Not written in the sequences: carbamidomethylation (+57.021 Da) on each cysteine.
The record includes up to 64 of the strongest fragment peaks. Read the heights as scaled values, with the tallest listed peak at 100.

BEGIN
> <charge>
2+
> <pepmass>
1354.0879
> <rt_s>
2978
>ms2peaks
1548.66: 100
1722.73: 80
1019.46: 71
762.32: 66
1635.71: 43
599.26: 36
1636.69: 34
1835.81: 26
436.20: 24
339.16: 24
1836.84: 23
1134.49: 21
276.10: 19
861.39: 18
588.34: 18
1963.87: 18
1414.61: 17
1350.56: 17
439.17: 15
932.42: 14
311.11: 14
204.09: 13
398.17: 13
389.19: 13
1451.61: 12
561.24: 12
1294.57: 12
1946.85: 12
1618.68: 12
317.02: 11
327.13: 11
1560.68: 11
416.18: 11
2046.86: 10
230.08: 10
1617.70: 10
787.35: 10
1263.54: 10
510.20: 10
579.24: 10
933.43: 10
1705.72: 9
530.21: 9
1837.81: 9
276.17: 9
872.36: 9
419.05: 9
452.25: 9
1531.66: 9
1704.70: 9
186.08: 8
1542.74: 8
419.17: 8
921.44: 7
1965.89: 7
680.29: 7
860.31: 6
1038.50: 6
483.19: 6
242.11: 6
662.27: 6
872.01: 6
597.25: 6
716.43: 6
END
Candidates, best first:
  SSSTAYM[Oxidation]QLSSPTSEDSAVYYCTR: 99%
Modifications: oxidation on M7; Calculated mass: 2706.1425 Da; Mass error: +6.9 ppm; Backbone bonds with an ion: 17 of 23
Fragment assignments: y13 (1548.66), y15 (1722.73), y8 (1019.46), y5 (762.32), y14 (1635.71), y4 (599.26), y16 (1835.81), y3 (436.20), y9 (1134.49), internal M[Oxidation]Q (276.10), y6 (861.39), y17 (1963.87), y11 (1350.56), internal YM[Oxidation]Q (439.17), y7 (932.42), internal YM[Oxidation] (311.11), internal M[Oxidation]QL (389.19), y12 (1451.61), y17-NH3 (1946.85), y14-NH3 (1618.68), b5-H2O (416.18), y14-H2O (1617.70), y10 (1263.54), internal AYM[Oxidation]Q (510.20), b6-H2O (579.24), y15-NH3 (1705.72), internal PTSED (530.21), y2 (276.17), b8 (872.36), y13-NH3 (1531.66), y15-H2O (1704.70), y3-NH3 (419.17), b9-CH4SO (921.44), b7-CH4SO (680.29), internal TAYM[Oxidation] (483.19), b6 (597.25)

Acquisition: The sample was digested using trypsin. Recorded with HCD fragmentation (instrument: Q Exactive).